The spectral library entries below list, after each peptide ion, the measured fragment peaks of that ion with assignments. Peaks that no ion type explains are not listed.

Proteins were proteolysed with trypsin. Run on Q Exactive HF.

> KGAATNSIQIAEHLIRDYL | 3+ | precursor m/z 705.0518
157.133:0.248 (int IA-CO)
185.128:0.179 (int IA)
240.134:0.164 (b3-NH3+)
242.149:0.298 (int IQ)
277.153:0.487 (y2-H2O+)
328.196:0.160 (b4+)
436.234:0.267 (b9++)
465.264:0.498 (y7++)
492.773:0.177 (b10++)
566.294:0.478 (y4+)
630.320:0.535 (b7+)
661.349:0.501 (b13++)
679.378:0.875 (y5+)
699.046:0.182 (prec-H2O+++)
699.370:0.347 (prec-NH3+++)
726.382:0.177 (b8-NH3+)
743.401:0.545 (b8+)
792.456:0.913 (y6+)
871.459:0.632 (b9+)
893.462:0.190 (y15++)
929.517:1.000 (y7+)
984.535:0.267 (b10+)
993.025:0.283 (y18++)
993.528:0.422 (y18++ iso1)
1055.582:0.170 (b11+)
1058.562:0.674 (y8+)
1129.606:0.926 (y9+)
1184.627:0.348 (b12+)
1242.691:0.521 (y10+)
1370.747:0.397 (y11+)
Estimated confidence: 0.99